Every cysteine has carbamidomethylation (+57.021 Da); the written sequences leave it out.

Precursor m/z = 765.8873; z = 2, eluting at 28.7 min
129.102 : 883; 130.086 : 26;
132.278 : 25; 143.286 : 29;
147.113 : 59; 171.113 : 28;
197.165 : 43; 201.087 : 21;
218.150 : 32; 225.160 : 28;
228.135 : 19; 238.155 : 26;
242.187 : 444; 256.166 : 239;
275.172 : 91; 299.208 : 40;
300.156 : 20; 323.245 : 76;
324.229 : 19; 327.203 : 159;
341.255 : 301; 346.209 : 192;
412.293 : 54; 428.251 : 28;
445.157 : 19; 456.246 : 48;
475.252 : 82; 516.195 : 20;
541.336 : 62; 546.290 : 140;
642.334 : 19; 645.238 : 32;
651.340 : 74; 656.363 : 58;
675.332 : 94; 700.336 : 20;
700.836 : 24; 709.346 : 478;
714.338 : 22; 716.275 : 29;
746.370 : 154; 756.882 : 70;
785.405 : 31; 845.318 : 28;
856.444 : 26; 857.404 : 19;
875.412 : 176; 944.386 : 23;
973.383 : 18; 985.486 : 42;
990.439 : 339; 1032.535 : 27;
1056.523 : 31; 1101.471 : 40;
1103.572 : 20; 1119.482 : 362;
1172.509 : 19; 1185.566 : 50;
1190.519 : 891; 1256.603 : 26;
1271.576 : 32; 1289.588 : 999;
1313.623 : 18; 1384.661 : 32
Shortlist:
1) IKVAEDEAEAEAGAK: high, 99%
Modified residues: none; Theoretical neutral mass: 1529.7573 Da; Cleavages seen: 14 of 14; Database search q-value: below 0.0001; Order taken from the database: none
Marked peaks:
129.102 : 883 <y1-18>; 130.086 : 26 <y1-17>;
132.278 : 25 <?>; 143.286 : 29 <?>;
147.113 : 59 <y1>; 171.113 : 28 <int. VA>;
197.165 : 43 <?>; 201.087 : 21 <int. AE>;
218.150 : 32 <y2>; 225.160 : 28 <b2-17>;
228.135 : 19 <?>; 238.155 : 26 <?>;
242.187 : 444 <b2>; 256.166 : 239 <?>;
275.172 : 91 <y3>; 299.208 : 40 <int. KVA>;
300.156 : 20 <int. VAE>; 323.245 : 76 <b3-18>;
324.229 : 19 <b3-17>; 327.203 : 159 <?>;
341.255 : 301 <b3>; 346.209 : 192 <y4>;
412.293 : 54 <b4>; 428.251 : 28 <int. KVAE>;
445.157 : 19 <int. AEDE>; 456.246 : 48 <?>;
475.252 : 82 <y5>; 516.195 : 20 <?>;
541.336 : 62 <b5>; 546.290 : 140 <y6>;
642.334 : 19 <?>; 645.238 : 32 <?>;
651.340 : 74 <?>; 656.363 : 58 <b6>;
675.332 : 94 <y7>; 700.336 : 20 <y14-18(2+)>;
700.836 : 24 <y14-17(2+)>; 709.346 : 478 <y14(2+)>;
714.338 : 22 <?>; 716.275 : 29 <?>;
746.370 : 154 <y8>; 756.882 : 70 <parent-18(2+)>;
785.405 : 31 <b7>; 845.318 : 28 <?>;
856.444 : 26 <b8>; 857.404 : 19 <y9-18>;
875.412 : 176 <y9>; 944.386 : 23 <?>;
973.383 : 18 <?>; 985.486 : 42 <b9>;
990.439 : 339 <y10>; 1032.535 : 27 <?>;
1056.523 : 31 <b10>; 1101.471 : 40 <y11-18>;
1103.572 : 20 <?>; 1119.482 : 362 <y11>;
1172.509 : 19 <y12-18>; 1185.566 : 50 <b11>;
1190.519 : 891 <y12>; 1256.603 : 26 <b12>;
1271.576 : 32 <y13-18>; 1289.588 : 999 <y13>;
1313.623 : 18 <b13>; 1384.661 : 32 <b14>

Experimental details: The sample originates from Cricetulus griseus. The sample: strain: CHO-K1GS (non-antibody producing); material: cell pellet; medium: CD FortiCHO with 4 mM L-glutamine; treatment: cycloheximide before harvest; dose: 100 µg/ml for 5 min; time: 96 h (exponential phase). Proteolysis: trypsin. Fragmentation was carried out by HCD, with Orbitrap Eclipse as the instrument.